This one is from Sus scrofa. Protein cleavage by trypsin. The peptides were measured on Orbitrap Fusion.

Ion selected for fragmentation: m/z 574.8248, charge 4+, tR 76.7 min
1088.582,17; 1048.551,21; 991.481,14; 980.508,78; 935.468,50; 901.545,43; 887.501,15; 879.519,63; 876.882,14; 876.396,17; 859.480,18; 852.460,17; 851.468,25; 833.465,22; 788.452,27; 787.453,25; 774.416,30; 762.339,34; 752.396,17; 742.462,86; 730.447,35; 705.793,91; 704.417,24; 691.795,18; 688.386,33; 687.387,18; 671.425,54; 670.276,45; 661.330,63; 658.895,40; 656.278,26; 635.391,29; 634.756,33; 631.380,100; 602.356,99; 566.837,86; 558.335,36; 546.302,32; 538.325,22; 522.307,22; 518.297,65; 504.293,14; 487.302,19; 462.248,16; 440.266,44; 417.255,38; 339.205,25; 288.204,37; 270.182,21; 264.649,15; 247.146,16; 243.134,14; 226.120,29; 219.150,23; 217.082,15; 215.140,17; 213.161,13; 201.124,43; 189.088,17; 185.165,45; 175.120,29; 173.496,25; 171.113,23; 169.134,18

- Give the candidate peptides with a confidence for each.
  {"LVHTALSEELAGPVHALAIQAR": "very strong, 99%"}

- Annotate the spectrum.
  m/z 175.120: y1
m/z 185.165: a2
m/z 213.161: b2
m/z 226.120: internal AGP
m/z 339.205: internal LAGP
m/z 440.266: y8++
m/z 487.302: y4
m/z 504.293: b5-H2O
m/z 522.307: b5
m/z 538.325: y10++
m/z 558.335: y5
m/z 566.837: y11++
m/z 602.356: y12++
m/z 635.391: b6
m/z 658.895: y13++
m/z 671.425: y6
m/z 704.417: b7-H2O
m/z 742.462: y7
m/z 833.465: b8-H2O
m/z 851.468: b8
m/z 879.519: y8
m/z 980.508: b9

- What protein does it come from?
  BolA-like protein 1 (A0A8D1NYY7), residues 206 to 227 (shared; other genes: 6).